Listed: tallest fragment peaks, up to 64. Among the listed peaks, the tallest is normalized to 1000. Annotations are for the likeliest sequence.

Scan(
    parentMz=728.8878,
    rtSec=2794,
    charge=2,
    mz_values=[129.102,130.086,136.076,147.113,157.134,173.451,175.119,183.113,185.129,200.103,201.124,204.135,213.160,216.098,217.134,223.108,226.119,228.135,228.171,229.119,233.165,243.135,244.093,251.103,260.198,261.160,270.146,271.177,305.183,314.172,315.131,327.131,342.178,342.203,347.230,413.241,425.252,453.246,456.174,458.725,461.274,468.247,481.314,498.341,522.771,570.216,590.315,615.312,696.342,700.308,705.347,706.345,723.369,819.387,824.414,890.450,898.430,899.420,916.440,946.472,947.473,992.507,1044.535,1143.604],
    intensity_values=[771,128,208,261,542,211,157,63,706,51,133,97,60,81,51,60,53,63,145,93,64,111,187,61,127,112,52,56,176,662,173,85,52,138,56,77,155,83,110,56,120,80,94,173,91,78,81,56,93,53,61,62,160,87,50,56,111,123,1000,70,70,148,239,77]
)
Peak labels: 147.11 (y1 +K); 260.20 (y2 +L); 347.23 (y3 +S); 461.27 (y4 +N); 590.32 (y5 +E); 705.35 (y6 +D); 819.39 (y7 +N); 916.44 (y8 +P); 458.73 (y8^2+); 1044.54 (y9 +K); 522.77 (y9^2+); 1143.60 (y10 +V); 185.13 (b2 +AL); 314.17 (b3 +E); 413.24 (b4 +V); 129.10 (y1-H2O); 130.09 (y1-NH3); 898.43 (y8-H2O); 899.42 (y8-NH3); 157.13 (a2); 183.11 (int SL-H2O); 201.12 (int SL); 216.10 (int EN-CO); 228.17 (int VK); 229.12 (int EV); 243.14 (int LE); 244.09 (int EN); 327.13 (int PND); 342.20 (int LEV); 456.17 (int PNDE); 570.22 (int PNDEN)
Top hit: ALEVKPNDENSLK - firm
Modifications: none
Precursor mass error: +2.8 ppm
Explained intensity: 68%
Backbone bonds with an ion: 11 of 12
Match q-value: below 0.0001
From protein: Tetratricopeptide repeat protein (HMPREF0397_0523, D5RBD8)
Position in protein: 87-99
Protein's organism: Fusobacterium nucleatum

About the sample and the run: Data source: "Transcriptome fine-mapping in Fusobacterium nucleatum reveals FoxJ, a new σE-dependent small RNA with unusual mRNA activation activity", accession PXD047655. The analysed material came from Fusobacterium nucleatum subsp. nucleatum ATCC 23726. Experimental condition: strain: ATCC 23726; material: cells; genome: NZ_CP028109.1. Enzyme used for proteolysis: trypsin. Instrument and fragmentation method: Orbitrap Fusion, HCD.